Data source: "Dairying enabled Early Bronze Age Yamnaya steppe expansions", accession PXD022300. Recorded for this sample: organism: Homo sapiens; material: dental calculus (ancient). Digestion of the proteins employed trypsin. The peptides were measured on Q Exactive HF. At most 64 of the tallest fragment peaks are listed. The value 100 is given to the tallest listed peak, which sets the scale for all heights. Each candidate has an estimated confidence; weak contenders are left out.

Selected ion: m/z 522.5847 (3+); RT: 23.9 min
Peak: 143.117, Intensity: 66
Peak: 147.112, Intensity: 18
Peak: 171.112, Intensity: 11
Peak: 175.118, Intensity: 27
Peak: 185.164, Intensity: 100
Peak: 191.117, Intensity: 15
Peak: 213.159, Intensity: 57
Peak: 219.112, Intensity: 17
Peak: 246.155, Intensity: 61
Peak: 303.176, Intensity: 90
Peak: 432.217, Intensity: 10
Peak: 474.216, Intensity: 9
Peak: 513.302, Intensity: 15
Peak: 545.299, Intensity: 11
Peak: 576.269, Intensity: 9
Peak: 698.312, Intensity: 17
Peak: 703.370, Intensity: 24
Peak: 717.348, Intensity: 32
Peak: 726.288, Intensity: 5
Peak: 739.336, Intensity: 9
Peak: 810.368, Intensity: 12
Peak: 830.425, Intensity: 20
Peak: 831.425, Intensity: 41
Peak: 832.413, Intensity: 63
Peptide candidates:
#1 GLM[Oxidation]TTVHAYTGDQR: leaning, 65%
#2 GIM[Oxidation]TTVHAYTGDQR: doubtful, 30%
Observed mass: 1564.732 Da
Assignments for the leading candidate: y2 303.176; a2 143.117; y1 175.118; y12²⁺ 698.312; y7 810.368; b2 171.112; y5 576.269; y8²⁺ 474.216; y6 739.336